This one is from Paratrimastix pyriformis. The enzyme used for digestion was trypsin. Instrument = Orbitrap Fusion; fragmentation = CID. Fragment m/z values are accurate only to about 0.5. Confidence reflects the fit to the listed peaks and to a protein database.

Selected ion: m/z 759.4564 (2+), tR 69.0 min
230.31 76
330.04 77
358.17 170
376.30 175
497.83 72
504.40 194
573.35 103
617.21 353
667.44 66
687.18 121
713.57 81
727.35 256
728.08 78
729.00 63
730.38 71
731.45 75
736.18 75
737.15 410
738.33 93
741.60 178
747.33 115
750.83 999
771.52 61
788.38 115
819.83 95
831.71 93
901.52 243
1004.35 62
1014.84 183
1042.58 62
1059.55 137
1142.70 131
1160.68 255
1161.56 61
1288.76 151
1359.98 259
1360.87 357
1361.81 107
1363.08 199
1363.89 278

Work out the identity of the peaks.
{"376.30": "y1 +K(+229.16)", "504.40": "y2 +Q", "617.21": "y3 +L", "730.38": "y4 +I", "831.71": "y5 +T", "1059.55": "y7 +NN", "1160.68": "y8 +T", "358.17": "b1 +(+229.16)-Q", "573.35": "b3 +TN", "687.18": "b4 +N", "788.38": "b5 +T", "901.52": "b6 +I", "1014.84": "b7 +L", "1142.70": "b8 +Q", "713.57": "y4-17", "1042.58": "y7-17", "771.52": "b5-17", "330.04": "a1", "750.83": "p-18^2", "1161.56": "y8+i"}

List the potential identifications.
(+229.16)-QTNNTILQK(+229.16) [0.99]